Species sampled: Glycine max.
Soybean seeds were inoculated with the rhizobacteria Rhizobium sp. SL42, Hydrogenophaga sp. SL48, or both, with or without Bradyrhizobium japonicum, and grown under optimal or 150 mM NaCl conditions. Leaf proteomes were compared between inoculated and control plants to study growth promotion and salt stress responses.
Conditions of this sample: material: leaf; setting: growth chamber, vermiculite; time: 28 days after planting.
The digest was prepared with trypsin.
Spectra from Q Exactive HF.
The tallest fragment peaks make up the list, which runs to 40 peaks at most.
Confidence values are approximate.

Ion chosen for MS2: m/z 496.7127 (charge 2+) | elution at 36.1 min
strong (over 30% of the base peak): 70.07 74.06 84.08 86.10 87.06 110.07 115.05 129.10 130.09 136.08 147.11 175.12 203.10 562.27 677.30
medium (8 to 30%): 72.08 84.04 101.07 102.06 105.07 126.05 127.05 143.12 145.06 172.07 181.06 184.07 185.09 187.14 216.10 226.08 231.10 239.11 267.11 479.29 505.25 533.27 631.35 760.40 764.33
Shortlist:
1) GGGGSDGGSWR 99%
Modified residues: none | Share of listed intensity explained: 28% | Bond coverage: 7 of 10 | Source protein: RRM domain-containing protein (LOC100777821, A0A0R4J3E9) | Species: Glycine max | Order not shown by the fragments: G8-W10
Explained peaks:
* 175.12 = y1
* 505.25 = y4
* 562.27 = y5
* 677.30 = y6
* 764.33 = y7
* 115.05 = b2
* 172.07 = b3
* 87.06 = a2